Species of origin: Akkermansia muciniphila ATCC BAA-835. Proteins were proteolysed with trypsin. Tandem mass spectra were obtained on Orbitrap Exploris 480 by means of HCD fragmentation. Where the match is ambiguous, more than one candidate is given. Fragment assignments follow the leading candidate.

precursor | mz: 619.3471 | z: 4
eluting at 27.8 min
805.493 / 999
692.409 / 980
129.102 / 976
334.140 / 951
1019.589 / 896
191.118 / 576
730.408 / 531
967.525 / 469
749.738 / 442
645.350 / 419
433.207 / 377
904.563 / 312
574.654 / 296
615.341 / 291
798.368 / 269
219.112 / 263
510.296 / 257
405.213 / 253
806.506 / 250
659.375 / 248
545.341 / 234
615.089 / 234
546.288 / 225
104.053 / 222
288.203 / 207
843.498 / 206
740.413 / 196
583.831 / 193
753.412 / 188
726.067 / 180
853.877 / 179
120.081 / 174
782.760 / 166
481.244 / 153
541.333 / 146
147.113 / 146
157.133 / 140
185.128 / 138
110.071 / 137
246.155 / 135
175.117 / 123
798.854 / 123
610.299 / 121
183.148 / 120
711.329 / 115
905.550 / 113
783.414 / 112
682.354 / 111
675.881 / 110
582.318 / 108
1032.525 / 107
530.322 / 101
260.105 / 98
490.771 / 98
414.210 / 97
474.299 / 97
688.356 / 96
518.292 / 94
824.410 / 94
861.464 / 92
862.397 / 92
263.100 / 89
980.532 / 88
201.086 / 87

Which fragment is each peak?
175.117	y1
288.203	y2
530.322	y4
659.375	y5
730.408	y6
843.498	y7
490.771	y8^2+
675.881	y11^2+
740.413	y12^2+
861.464	y14^2+
574.654	y14^3+
967.525	y16^2+
645.350	y16^3+
688.356	y17^3+
726.067	y18^3+
749.738	y19^3+
782.760	y20^3+
541.333	b5
753.412	b7
582.318	b15^3+
546.288	y9-H2O^2+
615.089	p-NH3^4+
110.071	immonium H
615.341	p-NH3^4+ iso1

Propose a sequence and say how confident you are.
KVALEPDNKELKEHLAELELR
Estimated probability: 99%
Close rivals: n/a